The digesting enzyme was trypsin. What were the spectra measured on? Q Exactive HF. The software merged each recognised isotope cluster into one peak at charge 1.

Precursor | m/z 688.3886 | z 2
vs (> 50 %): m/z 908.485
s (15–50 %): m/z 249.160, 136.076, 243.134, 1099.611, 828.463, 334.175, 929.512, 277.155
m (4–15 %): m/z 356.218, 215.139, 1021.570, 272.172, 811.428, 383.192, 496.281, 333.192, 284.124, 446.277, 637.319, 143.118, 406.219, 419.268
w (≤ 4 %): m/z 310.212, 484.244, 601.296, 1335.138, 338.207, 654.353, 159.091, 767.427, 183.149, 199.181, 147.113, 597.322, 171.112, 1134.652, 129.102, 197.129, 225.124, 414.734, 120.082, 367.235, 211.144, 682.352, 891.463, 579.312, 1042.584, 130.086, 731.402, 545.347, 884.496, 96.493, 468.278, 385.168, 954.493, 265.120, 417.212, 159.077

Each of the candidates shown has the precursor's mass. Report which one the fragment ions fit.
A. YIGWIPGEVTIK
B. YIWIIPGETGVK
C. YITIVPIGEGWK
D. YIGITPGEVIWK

YIGITPGEVIWK, choice D. b and y ions matched in the spectrum: 5 for A, 3 for B, 4 for C and 12 for D.

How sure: 0.90
Fragment ions: 147.113 is y1, 333.192 is y2, 446.277 is y3, 545.347 is y4, 731.402 is y6, 828.463 is y7, 414.734 is y7(2+), 929.512 is y8, 1042.584 is y9, 1099.611 is y10, 277.155 is b2, 334.175 is b3, 129.102 is y1-H2O, 130.086 is y1-NH3, 811.428 is y7-NH3, 406.219 is y7-NH3(2+), 249.160 is a2, 143.118 is IG-CO internal, 171.112 is IG internal, 197.129 is IT-H2O internal, 215.139 is IT internal, 284.124 is PGE internal, 383.192 is PGEV internal, 385.168 is TPGE internal, 682.352 is PGEVIW internal, 136.076 is Imm-Y, 159.091 is Imm-W